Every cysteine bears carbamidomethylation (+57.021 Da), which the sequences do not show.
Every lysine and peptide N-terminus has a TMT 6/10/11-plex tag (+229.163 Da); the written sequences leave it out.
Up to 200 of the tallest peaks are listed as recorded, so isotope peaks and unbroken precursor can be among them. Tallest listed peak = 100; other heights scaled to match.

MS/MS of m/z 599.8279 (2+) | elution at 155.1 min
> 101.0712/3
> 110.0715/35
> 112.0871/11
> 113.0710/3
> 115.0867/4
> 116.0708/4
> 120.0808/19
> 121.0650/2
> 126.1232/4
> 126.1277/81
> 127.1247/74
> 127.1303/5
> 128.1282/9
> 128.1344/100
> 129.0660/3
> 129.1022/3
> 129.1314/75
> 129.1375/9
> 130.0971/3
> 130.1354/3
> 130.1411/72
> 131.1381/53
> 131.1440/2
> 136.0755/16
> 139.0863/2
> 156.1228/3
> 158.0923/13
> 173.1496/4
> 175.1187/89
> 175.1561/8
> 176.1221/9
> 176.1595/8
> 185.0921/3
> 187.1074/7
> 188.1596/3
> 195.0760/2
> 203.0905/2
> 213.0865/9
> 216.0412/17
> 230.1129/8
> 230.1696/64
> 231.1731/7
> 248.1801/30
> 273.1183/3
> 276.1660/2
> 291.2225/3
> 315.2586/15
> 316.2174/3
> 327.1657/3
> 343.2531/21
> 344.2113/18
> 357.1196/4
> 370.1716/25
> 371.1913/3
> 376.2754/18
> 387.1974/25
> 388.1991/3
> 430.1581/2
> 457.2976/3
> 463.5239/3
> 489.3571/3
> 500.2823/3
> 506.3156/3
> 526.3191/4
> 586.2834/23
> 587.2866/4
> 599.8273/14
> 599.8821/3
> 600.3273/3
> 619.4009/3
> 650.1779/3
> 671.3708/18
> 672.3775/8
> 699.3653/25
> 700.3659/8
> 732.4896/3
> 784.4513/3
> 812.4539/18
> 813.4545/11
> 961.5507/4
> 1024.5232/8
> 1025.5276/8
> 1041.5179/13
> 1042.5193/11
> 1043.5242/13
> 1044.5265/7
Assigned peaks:
175.1187 y1 +R
387.1974 y3 +PD
500.2823 y4 +L
343.2531 b1 +I
586.2834 b2 +Y[Phospho]
699.3653 b3 +L
812.4539 b4 +L
1024.5232 b6 +PD
158.0923 y1-NH3
273.1183 y2-NH3
370.1716 y3-NH3
315.2586 a1
671.3708 a3
784.4513 a4
599.8273 precursor++
185.0921 int PD-CO
213.0865 int PD
357.1196 int Y[Phospho]L
112.0871 R-NH3 immonium
136.0755 Y immonium
216.0412 Y(ph) immonium
230.1696 cleaved tag
126.1232 tag reporter
126.1277 tag reporter
127.1247 tag reporter
127.1303 tag reporter
128.1282 tag reporter
128.1344 tag reporter
129.1314 tag reporter
129.1375 tag reporter
130.1354 tag reporter
130.1411 tag reporter
131.1381 tag reporter
131.1440 tag reporter
176.1221 y1 13C
231.1731 cleaved tag 13C
388.1991 y3 13C
587.2866 b2 13C
600.3273 precursor++ 13C
672.3775 a3 13C
700.3659 b3 13C
813.4545 b4 13C
1025.5276 b6 13C
Shortlist: {"IY[Phospho]LLPDR": 0.99}
Modifications: phosphorylation on Y2
Chemical formula: C50[13C]4H89N11[15N]O16P
Theoretical neutral mass: 1197.6362 Da
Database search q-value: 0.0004

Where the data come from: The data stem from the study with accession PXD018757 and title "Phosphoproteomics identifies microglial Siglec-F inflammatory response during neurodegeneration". Material from Mus musculus was analysed. Experimental condition: method: TMT labelled, phosphopeptide enrichment, LC-MS/MS; extract: phosphotyrosine enrichment. The protease used was trypsin. Acquired with HCD fragmentation.